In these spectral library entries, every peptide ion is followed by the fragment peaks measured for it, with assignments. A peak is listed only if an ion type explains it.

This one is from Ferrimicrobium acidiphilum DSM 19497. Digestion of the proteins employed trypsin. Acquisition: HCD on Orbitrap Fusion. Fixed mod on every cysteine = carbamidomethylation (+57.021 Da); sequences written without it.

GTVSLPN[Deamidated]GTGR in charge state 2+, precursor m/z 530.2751
1. 131.08 : 20 (a(2))
2. 141.07 : 19 (b(2)-H2O)
3. 159.08 : 24 (b(2))
4. 173.13 : 19 (internal-TV-CO)
5. 175.12 : 21 (y(1))
6. 187.11 : 23 (internal-VS)
7. 201.12 : 18 (internal-TV)
8. 240.13 : 107 (b(3)-H2O)
9. 258.14 : 22 (b(3))
10. 301.65 : 77 (y(6)++)
11. 327.17 : 92 (b(4)-H2O)
12. 345.18 : 32 (b(4))
13. 358.19 : 34 (y(7)++)
14. 390.21 : 187 (y(4))
15. 440.25 : 53 (b(5)-H2O)
16. 458.26 : 21 (b(5))
17. 505.23 : 31 (y(5))
18. 585.26 : 31 (y(6)-NH3)
19. 602.29 : 999 (y(6))
20. 715.37 : 107 (y(7))
21. 802.40 : 361 (y(8))
22. 901.47 : 54 (y(9))
Confidence in the match: very high

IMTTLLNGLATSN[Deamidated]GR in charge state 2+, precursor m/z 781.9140
1. 217.14 : 262 (a(2))
2. 232.14 : 408 (y(2))
3. 245.13 : 149 (b(2))
4. 429.22 : 276 (b(4)-H2O)
5. 429.28 : 122 (internal-TTLL)
6. 434.20 : 93 (y(4))
7. 447.23 : 86 (b(4))
8. 532.32 : 89 (a(5))
9. 535.25 : 139 (y(5))
10. 542.31 : 112 (b(5)-H2O)
11. 560.31 : 102 (b(5))
12. 606.29 : 376 (y(6))
13. 719.37 : 142 (y(7))
14. 776.39 : 388 (y(8))
15. 890.43 : 955 (y(9))
16. 986.49 : 133 (y(10)-NH3)
17. 1003.52 : 999 (y(10))
18. 1116.60 : 262 (y(11))
19. 1217.65 : 304 (y(12))
20. 1318.70 : 554 (y(13))
Confidence in the match: very high